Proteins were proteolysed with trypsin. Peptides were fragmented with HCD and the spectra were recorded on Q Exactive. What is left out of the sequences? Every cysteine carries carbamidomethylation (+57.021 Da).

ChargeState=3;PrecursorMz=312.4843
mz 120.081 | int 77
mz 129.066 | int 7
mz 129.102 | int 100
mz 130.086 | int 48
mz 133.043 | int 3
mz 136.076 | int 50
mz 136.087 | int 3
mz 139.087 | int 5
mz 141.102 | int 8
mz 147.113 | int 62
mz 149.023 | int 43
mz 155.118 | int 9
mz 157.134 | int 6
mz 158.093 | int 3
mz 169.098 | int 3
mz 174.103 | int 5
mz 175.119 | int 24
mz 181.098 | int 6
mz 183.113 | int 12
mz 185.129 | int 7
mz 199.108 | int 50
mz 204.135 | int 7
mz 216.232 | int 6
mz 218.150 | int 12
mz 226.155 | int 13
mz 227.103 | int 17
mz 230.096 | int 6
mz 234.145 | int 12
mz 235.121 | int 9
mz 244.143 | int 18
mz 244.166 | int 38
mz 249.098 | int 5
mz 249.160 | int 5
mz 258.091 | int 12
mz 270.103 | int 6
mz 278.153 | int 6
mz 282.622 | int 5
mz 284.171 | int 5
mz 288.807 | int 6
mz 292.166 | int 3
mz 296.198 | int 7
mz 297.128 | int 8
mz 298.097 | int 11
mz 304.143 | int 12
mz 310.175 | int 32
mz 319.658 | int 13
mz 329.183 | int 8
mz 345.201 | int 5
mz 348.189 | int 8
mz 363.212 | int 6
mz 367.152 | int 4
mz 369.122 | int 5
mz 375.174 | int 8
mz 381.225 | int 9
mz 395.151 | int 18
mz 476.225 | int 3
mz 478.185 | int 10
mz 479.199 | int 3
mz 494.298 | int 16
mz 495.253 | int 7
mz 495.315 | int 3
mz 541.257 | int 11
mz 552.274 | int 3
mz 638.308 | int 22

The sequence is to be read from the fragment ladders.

Neutral mass 934.431 Da (precursor m/z 312.4843, 3+).

y series, read from the C-terminus, beginning at water plus a proton (19.018):
y1 147.113: +128.095 = K
y2 244.166: +97.053 = P
y3 381.225: +137.059 = H
y4 541.257: +160.032 = C(+57.02)
y5 638.308: +97.051 = P
MH+ - last y ion: 297.13 = a gap, not read here

Putting the steps together: [gap 297.13]PCHPK. This is not a full sequence.

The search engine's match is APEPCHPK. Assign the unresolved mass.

- APE: calculated 297.132, observed 297.13
Calculated mass 934.433 Da; observed 934.431 Da.

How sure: 99%
Peak labels:
- 129.102: y1-H2O
- 130.086: y1-NH3
- 133.043: imm. C(cam)
- 141.102: a2
- 147.113: y1
- 169.098: b2
- 226.155: y2-H2O
- 244.166: y2
- 288.807: y7 3+
- 319.658: y5 2+
- 363.212: y3-H2O
- 375.174: y6-H2O 2+
- 381.225: y3
- 395.151: internal PCH
- 541.257: y4
- 638.308: y5